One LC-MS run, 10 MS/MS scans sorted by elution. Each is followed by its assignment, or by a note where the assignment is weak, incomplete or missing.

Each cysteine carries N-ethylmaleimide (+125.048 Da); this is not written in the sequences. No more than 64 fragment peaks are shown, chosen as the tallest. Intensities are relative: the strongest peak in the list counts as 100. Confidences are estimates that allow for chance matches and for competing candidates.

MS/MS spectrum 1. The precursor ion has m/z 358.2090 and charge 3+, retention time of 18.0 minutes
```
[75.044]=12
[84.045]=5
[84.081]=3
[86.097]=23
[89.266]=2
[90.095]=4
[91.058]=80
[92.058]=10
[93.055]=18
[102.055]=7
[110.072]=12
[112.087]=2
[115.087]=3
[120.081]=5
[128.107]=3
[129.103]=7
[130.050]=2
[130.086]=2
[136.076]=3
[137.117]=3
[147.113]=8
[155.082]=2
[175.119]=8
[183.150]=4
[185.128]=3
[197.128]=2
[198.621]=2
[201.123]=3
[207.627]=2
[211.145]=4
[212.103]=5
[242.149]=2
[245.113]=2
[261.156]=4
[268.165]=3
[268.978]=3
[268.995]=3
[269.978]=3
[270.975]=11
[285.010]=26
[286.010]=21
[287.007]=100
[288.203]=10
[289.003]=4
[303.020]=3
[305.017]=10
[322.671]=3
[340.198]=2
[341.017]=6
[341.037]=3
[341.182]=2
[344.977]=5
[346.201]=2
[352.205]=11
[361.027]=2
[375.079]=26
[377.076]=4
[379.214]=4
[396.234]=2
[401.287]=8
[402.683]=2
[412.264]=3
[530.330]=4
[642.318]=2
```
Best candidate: RKEEELLR
Probability correct: 0.85
PTMs: none | Intensity explained: 16% | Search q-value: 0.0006 | Species: Drosophila melanogaster
Fragment annotation:
84.05	Imm-E-18
84.08	Imm-K-17
86.10	Imm-L/I
102.06	Imm-E
112.09	Imm-R-17
175.12	y1
198.62	b3-18^2
207.63	b3^2
288.20	y2
352.21	precursor-18^3
396.23	b3-18
401.29	y3
530.33	y4

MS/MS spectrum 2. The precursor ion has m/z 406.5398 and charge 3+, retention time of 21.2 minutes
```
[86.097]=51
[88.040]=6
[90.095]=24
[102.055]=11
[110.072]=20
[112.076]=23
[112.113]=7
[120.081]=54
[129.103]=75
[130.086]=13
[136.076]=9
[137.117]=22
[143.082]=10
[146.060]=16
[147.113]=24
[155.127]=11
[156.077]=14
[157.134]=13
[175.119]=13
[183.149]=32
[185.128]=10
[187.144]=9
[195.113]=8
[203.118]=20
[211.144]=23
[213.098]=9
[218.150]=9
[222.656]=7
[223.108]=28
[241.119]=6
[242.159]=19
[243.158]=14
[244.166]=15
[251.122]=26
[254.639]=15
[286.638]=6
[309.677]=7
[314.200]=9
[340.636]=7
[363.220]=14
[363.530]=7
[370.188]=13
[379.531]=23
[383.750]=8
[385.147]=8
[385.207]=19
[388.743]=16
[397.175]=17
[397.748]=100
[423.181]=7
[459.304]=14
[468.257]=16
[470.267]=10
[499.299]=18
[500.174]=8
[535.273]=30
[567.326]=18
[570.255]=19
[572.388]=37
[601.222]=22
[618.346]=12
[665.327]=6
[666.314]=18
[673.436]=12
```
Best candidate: MM(ox)HAIDEVKK
Probability correct: 0.70
Close rivals: M(ox)MHAIDEVKK (0.20)
The site of the modification is ambiguous.
Species: Drosophila melanogaster
Fragment annotation, taking the likeliest candidate:
86.10	Imm-L/I
88.04	Imm-D
102.06	Imm-E
110.07	Imm-H
129.10	y1-18
130.09	y1-17
147.11	y1
243.16	y4-18^2
309.68	y5^2
385.21	precursor-64^3
423.18	b4-64
470.27	y8^2
535.27	y9-17^2
618.35	y5

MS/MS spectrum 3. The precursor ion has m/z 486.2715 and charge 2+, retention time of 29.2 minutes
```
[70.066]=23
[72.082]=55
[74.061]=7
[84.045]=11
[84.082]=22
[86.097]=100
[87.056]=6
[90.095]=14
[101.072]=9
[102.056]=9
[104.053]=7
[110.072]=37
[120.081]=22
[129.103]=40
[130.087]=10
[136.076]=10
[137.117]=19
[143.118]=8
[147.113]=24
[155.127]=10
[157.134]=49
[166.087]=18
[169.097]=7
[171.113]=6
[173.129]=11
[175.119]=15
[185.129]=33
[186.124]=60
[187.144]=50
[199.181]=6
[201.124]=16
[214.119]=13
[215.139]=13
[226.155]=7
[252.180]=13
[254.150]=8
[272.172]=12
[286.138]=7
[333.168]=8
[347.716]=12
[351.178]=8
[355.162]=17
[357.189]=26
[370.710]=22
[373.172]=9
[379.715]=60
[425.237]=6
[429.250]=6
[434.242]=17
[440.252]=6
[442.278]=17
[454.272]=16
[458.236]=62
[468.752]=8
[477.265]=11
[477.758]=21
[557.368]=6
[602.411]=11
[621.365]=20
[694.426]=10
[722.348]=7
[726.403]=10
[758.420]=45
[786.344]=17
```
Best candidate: NVHTIM(ox)LK
Probability correct: 0.98
PTMs: oxidation on M6 | Intensity explained: 56% | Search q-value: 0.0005 | Species: Drosophila melanogaster
Fragment annotation:
72.08	Imm-V
74.06	Imm-T
84.08	Imm-K-17
86.10	Imm-L/I
87.06	a1
104.05	Imm-M
110.07	Imm-H
129.10	y1-18
130.09	y1-17
147.11	y1
186.12	a2
187.14	TI-28 internal
214.12	b2
215.14	TI internal
333.17	b3-18
347.72	y6-64^2
351.18	b3
370.71	y6-18^2
379.72	y6^2
429.25	y7^2
454.27	precursor-64^2
477.27	precursor-18^2
477.76	precursor-17^2
557.37	y5-64
621.37	y5
694.43	y6-64
758.42	y6

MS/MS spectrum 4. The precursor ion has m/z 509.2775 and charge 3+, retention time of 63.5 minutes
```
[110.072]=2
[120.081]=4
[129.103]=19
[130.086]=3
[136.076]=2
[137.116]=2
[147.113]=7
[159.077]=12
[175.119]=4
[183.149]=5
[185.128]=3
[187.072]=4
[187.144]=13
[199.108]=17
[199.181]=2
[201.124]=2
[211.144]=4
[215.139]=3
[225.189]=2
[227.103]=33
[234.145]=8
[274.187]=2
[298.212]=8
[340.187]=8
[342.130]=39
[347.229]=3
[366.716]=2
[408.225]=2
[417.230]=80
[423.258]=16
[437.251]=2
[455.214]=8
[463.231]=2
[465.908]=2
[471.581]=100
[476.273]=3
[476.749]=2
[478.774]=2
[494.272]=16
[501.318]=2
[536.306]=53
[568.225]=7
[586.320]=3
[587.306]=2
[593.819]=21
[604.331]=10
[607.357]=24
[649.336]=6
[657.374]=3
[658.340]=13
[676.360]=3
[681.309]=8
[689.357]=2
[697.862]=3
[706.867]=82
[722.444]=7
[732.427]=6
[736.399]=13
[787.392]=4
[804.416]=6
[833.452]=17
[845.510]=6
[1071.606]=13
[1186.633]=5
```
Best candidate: IPEDPELKQELSK
Probability correct: 0.99
PTMs: none | Intensity explained: 61% | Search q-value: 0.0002 | Species: Drosophila melanogaster
Fragment annotation:
129.10	y1-18
130.09	y1-17
147.11	y1
183.15	a2
211.14	b2
234.15	y2
340.19	b3
342.13	PED internal
347.23	y3
366.72	y6^2
423.26	y7^2
455.21	b4
471.58	y12^3
476.27	y4
478.77	y8-18^2
536.31	y9^2
568.23	PEDPE internal
586.32	y5-18
587.31	y5-17
593.82	y10^2
604.33	y5
649.34	y11-18^2
658.34	y11^2
681.31	b6
697.86	y12-18^2
706.87	y12^2
732.43	y6
845.51	y7
1071.61	y9
1186.63	y10

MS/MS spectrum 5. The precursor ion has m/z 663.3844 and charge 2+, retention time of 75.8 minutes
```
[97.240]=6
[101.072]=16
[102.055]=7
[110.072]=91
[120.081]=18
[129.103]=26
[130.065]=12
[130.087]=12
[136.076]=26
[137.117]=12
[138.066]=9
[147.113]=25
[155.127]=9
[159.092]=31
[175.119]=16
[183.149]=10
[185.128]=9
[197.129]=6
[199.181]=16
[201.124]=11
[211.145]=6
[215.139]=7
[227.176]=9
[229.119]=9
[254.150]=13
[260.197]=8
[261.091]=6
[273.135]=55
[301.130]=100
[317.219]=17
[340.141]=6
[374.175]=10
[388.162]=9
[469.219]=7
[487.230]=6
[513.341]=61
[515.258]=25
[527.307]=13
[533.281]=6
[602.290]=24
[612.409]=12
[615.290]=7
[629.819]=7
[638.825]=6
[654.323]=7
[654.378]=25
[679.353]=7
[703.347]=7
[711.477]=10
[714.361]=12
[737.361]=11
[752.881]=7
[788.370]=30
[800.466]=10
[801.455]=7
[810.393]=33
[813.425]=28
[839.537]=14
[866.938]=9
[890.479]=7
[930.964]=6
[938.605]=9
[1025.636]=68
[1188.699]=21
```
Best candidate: HYSVQVVPVGLK
Probability correct: 0.99
PTMs: none | Intensity explained: 61% | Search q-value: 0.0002 | Species: Drosophila melanogaster
Fragment annotation:
101.07	Imm-Q
110.07	Imm-H
129.10	y1-18
130.09	y1-17
136.08	Imm-Y
147.11	y1
197.13	VP internal
254.15	PVG internal
260.20	y2
273.14	a2
301.13	b2
317.22	y3
388.16	b3
469.22	b4-18
487.23	b4
513.34	y5
612.41	y6
615.29	b5
654.38	precursor-18^2
711.48	y7
714.36	b6
813.43	b7
839.54	y8
938.61	y9
1025.64	y10
1188.70	y11

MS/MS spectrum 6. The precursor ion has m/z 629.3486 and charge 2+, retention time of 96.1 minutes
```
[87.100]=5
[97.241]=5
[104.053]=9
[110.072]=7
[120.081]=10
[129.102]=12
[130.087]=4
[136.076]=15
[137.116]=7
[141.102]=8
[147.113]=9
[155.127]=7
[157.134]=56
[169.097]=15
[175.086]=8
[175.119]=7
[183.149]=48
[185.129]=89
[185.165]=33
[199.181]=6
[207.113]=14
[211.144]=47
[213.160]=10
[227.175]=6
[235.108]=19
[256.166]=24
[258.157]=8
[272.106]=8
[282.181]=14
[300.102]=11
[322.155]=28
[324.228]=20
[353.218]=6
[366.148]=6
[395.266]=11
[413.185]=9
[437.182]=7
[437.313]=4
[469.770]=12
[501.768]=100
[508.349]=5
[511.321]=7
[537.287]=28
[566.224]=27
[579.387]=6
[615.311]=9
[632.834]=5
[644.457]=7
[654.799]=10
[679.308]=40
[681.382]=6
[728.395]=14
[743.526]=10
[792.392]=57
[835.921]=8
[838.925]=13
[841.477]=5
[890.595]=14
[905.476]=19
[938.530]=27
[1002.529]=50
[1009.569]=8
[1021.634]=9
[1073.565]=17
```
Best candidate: AIAPILLEDM(ox)R
Probability correct: 0.99
PTMs: oxidation on M10 | Intensity explained: 74% | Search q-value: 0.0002 | Species: Drosophila melanogaster
Fragment annotation:
104.05	Imm-M
141.10	AP-28 internal
157.13	a2
169.10	AP internal
175.12	y1
183.15	PI-28 internal
185.13	b2
199.18	IL-28 internal
211.14	PI internal
227.18	IL internal
256.17	b3
258.16	y2-64
282.18	IAP internal
322.16	y2
324.23	PIL internal
353.22	b4
395.27	IAPI internal
437.18	y3
437.31	PILL internal
469.77	y8-64^2
501.77	y8^2
537.29	y9^2
566.22	y4
579.39	b6
615.31	y5-64
679.31	y5
681.38	PILLED internal
728.40	y6-64
792.39	y6
841.48	y7-64
905.48	y7
938.53	y8-64
1002.53	y8
1009.57	y9-64
1073.57	y9

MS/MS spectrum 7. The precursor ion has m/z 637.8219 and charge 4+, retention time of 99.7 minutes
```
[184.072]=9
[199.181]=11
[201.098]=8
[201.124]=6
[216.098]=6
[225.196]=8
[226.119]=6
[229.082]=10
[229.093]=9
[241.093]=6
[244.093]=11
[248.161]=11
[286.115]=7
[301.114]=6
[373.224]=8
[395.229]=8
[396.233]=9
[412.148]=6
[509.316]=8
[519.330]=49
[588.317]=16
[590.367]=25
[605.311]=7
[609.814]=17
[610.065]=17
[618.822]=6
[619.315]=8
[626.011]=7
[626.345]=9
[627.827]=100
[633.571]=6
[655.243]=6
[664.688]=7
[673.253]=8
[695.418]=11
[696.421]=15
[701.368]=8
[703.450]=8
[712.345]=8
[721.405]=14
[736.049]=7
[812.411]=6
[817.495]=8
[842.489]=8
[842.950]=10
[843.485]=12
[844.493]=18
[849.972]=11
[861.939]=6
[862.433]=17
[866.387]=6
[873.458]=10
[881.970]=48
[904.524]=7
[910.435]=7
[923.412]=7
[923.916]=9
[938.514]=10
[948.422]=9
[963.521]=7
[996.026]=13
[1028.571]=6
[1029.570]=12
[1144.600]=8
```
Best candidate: GGGGGGSQDLPM(ox)RPVDFSNLAPFKK
Probability correct: 0.90
PTMs: oxidation on M12 | Intensity explained: 40% | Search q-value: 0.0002 | Species: Drosophila melanogaster
Fragment annotation:
201.10	a4
229.09	b4
286.12	b5
373.22	PFK internal
519.33	y4
588.32	y15^3
590.37	y5
626.01	y16^3
626.35	y16^3 iso1
633.57	precursor-17^4
655.24	b9-18
673.25	b9
703.45	y6
712.35	PM(ox)RPVD internal
736.05	y19^3
817.50	y7
849.97	y15-64^2
866.39	b18^2
873.46	y15-17^2
881.97	y15^2
904.52	y8
923.41	b19^2
923.92	b19^2 iso1
938.51	y16^2
996.03	y17^2

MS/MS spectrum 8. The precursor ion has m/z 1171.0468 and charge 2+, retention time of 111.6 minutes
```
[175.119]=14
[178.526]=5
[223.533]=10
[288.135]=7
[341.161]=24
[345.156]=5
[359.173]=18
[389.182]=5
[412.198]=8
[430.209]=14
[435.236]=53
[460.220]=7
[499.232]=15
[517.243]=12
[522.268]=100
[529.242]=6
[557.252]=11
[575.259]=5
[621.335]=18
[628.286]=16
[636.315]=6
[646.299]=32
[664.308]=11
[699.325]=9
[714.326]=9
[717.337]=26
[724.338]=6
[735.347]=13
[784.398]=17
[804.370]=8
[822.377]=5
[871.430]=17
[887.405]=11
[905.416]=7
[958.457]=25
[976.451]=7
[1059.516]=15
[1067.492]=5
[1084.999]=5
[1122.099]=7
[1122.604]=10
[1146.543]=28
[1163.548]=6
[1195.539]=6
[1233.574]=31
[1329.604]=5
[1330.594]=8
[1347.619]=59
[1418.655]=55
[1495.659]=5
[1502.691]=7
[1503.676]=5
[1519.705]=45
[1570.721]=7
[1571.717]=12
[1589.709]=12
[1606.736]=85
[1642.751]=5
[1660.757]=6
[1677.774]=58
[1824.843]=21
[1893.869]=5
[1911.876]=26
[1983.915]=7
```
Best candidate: ATWASFASTANSSTSSYVSPYR
Probability correct: 0.99
PTMs: none | Intensity explained: 84% | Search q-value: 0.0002 | Species: Drosophila melanogaster
Fragment annotation:
175.12	y1
288.14	TW internal
341.16	b3-18
345.16	WAS internal
359.17	b3
412.20	b4-18
430.21	b4
435.24	y3
499.23	b5-18
517.24	b5
522.27	y4
621.34	y5
636.32	a6
646.30	b6-18
664.31	b6
717.34	b7-18
735.35	b7
784.40	y6
804.37	b8-18
822.38	b8
871.43	y7
905.42	b9-18
958.46	y8
976.45	b10-18
1059.52	y9
1085.00	y20^2
1146.54	y10
1195.54	b12
1233.57	y11
1329.60	y12-18
1330.59	y12-17
1347.62	y12
1418.66	y13
1519.71	y14
1589.71	y15-17
1606.74	y15
1660.76	y16-17
1677.77	y16
1824.84	y17
1893.87	y18-18
1911.88	y18

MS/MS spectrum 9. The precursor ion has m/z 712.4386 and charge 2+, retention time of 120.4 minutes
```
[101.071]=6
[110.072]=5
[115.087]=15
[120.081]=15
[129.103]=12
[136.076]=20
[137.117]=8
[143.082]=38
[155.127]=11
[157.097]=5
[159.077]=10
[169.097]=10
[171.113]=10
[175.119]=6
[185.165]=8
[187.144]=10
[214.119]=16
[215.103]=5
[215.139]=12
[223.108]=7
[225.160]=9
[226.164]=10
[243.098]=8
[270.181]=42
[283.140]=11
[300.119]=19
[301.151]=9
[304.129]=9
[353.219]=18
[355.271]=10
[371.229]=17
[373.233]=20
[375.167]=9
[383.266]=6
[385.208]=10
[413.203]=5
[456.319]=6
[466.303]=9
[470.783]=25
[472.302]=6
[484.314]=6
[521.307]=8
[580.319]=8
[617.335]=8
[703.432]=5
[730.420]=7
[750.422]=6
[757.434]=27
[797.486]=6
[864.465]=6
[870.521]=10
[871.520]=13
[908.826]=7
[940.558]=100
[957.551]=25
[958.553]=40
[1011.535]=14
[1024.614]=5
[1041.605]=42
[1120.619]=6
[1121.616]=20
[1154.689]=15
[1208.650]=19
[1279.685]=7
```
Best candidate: IGVITPLINTNLR
Probability correct: 0.99
PTMs: none | Intensity explained: 36% | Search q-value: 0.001
Fragment annotation:
171.11	b2
175.12	y1
270.18	b3
355.27	a4
371.23	GVIT internal
383.27	b4
456.32	a5
466.30	b5-18
470.78	y8^2
484.31	b5
521.31	y9^2
617.34	y5
703.43	precursor-18^2
730.42	y6
940.56	y8
1041.61	y9
1154.69	y10

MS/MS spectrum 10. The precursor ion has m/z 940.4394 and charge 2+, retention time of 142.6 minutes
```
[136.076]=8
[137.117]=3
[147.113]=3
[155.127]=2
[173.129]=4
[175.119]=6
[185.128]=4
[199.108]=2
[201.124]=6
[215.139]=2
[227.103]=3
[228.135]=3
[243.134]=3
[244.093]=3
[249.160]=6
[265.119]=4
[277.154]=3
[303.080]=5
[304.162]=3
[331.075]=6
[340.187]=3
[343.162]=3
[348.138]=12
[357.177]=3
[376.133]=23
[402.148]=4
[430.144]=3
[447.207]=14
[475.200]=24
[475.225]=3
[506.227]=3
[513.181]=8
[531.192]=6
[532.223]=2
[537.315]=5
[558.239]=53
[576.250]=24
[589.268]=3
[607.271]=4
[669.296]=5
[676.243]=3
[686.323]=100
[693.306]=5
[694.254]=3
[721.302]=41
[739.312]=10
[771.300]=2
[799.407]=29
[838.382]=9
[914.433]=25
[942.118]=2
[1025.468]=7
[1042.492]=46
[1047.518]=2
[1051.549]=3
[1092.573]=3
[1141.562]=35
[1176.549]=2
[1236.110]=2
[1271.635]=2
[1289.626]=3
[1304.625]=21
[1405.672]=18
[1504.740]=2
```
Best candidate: CFVTYVQDLPNGNER
Probability correct: 0.99
PTMs: only the fixed ones | Intensity explained: 81% | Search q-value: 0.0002 | Species: Drosophila melanogaster
Fragment annotation:
136.08	Imm-Y
173.13	VT-28 internal
175.12	y1
201.12	VT internal
228.14	VQ internal
244.09	QD internal
265.12	TY internal
304.16	y2
343.16	VQD internal
348.14	a2
357.18	QDL internal
376.13	b2
447.21	a3
475.20	b3
475.23	y4
506.23	YVQD internal
558.24	b4-18
576.25	b4
589.27	y5
669.30	y6-17
686.32	y6
721.30	b5-18
739.31	b5
799.41	y7
838.38	b6
914.43	y8
1025.47	y9-17
1042.49	y9
1141.56	y10
1176.55	b9-18
1304.63	y11
1504.74	y13

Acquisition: The sample was taken from Drosophila melanogaster. Conditions of this sample: strain: S2R+; material: cells; silac mix: Hakai knockdown (heavy) vs lacZ control knockdown (light), forward. Digestion enzyme: trypsin. Mass spectrometer Q Exactive Plus, fragmentation HCD.